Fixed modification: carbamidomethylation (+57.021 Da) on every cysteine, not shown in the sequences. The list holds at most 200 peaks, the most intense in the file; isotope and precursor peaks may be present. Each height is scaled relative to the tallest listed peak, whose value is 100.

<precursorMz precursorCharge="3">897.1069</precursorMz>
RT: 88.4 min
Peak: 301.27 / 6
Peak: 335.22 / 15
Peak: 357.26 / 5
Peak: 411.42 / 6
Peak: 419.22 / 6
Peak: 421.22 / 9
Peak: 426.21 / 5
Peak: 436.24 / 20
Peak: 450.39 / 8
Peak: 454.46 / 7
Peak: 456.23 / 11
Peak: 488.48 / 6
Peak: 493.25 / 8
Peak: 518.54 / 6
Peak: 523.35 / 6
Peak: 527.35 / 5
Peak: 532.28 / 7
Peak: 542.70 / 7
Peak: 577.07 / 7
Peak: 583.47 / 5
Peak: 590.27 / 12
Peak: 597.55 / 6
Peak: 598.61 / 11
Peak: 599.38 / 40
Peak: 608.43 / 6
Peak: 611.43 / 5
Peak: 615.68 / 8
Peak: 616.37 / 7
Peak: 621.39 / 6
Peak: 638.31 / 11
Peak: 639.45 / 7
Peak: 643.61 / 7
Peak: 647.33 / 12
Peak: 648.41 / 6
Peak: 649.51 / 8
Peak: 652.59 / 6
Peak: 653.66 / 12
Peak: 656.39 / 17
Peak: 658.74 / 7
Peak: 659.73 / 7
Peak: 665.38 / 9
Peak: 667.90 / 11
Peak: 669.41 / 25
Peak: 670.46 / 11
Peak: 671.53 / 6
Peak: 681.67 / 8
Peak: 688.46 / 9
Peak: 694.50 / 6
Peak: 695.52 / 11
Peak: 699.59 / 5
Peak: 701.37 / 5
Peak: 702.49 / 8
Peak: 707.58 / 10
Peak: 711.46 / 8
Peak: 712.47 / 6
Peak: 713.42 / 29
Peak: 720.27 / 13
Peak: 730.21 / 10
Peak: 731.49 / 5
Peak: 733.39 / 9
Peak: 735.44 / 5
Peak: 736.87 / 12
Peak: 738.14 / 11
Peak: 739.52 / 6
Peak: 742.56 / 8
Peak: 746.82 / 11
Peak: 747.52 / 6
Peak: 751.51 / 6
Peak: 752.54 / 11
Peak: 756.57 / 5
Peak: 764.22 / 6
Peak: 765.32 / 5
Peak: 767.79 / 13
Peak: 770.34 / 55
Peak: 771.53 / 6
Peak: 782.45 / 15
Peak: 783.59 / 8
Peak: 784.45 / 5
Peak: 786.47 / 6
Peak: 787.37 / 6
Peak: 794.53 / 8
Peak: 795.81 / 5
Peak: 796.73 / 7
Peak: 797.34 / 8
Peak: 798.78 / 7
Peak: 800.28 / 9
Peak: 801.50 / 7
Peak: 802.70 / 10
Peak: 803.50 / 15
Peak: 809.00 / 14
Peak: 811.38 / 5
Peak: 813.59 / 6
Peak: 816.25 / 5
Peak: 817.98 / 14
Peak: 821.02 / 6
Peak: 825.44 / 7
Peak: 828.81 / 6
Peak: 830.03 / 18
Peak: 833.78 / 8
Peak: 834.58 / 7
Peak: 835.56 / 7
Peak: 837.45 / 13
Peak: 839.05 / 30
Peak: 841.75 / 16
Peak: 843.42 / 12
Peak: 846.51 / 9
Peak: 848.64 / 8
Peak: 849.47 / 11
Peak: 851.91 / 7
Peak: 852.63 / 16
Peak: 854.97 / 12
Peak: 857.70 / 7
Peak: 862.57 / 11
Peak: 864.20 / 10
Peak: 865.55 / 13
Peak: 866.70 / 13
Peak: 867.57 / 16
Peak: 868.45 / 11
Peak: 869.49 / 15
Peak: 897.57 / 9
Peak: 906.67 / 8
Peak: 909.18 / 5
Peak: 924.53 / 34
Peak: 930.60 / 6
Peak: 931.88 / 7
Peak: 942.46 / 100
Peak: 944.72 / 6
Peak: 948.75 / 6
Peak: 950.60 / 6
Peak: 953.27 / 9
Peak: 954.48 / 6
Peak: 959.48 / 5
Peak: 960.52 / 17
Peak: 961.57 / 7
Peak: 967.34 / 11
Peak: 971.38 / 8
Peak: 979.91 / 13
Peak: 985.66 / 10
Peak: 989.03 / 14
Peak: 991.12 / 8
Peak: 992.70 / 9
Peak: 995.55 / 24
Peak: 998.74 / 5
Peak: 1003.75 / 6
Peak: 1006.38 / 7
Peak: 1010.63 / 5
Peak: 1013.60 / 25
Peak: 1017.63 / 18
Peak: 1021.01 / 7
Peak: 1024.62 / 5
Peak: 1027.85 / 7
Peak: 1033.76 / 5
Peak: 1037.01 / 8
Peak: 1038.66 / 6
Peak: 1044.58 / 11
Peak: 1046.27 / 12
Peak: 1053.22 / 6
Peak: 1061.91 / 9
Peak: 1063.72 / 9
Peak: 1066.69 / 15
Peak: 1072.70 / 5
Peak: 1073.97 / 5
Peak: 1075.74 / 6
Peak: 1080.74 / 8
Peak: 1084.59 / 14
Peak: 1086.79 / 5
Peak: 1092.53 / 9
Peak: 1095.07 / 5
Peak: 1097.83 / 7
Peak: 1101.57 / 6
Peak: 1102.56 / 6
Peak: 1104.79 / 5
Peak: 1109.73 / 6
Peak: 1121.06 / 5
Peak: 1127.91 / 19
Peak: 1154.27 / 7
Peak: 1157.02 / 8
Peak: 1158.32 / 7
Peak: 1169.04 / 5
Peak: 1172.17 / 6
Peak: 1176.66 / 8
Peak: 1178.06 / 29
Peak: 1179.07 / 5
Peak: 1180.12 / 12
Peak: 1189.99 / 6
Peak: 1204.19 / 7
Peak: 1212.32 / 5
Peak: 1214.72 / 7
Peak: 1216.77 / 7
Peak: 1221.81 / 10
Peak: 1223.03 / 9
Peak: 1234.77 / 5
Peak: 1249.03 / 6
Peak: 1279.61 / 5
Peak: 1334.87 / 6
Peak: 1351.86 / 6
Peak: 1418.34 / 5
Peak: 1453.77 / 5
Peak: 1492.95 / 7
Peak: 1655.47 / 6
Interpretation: ASTSPDRVFFLLSALAAGDGGGYTCR
How sure: very high, 99%
Mods: only the fixed ones; Theoretical neutral mass: 2688.2966 Da; Error: +0.8 ppm; Bonds covered: 13 of 25; Order not shown by the fragments: A1-S4, P5-L11, S13-A14, G18-D19, C25-R26
Peak assignments: 942.46 = y9; 770.34 = y7; 599.38 = y4; 924.53 = y9-H2O; 839.05 = b16++; 713.42 = y6; 1013.60 = y10; 436.24 = y3; 1127.91 = b23++; 1017.63 = b21++; 830.03 = b16-H2O++; 656.39 = y5; 960.52 = b19++; 803.50 = b15++; 335.22 = y2; 989.03 = b20++; 1084.59 = y11; 1046.27 = b22++; 638.31 = y5-H2O; 667.90 = b12++; 738.14 = b14-H2O++; 1221.81 = b11; 711.46 = b13++ or y20+++; 1492.95 = b14; 1334.87 = b12; 1172.17 = y22++; 771.53 = y7 iso1

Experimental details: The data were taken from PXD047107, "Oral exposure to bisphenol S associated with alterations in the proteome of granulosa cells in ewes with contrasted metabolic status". The biological material was derived from Ovis aries. The study examines how chronic oral bisphenol S exposure (0 or 50 µg/kg/day) affects the granulosa cell proteome of ewes on restricted or well-fed diets, in a 2x2 design with 4 pooled biological replicates per group. Experimental condition: strain: Ile-de-France; material: granulosa cells from preovulatory follicles; fraction: gel band 1. Proteins were proteolysed with trypsin. Mass spectrometer used: LTQ Orbitrap Velos. Fragment m/z values are accurate only to about 0.5.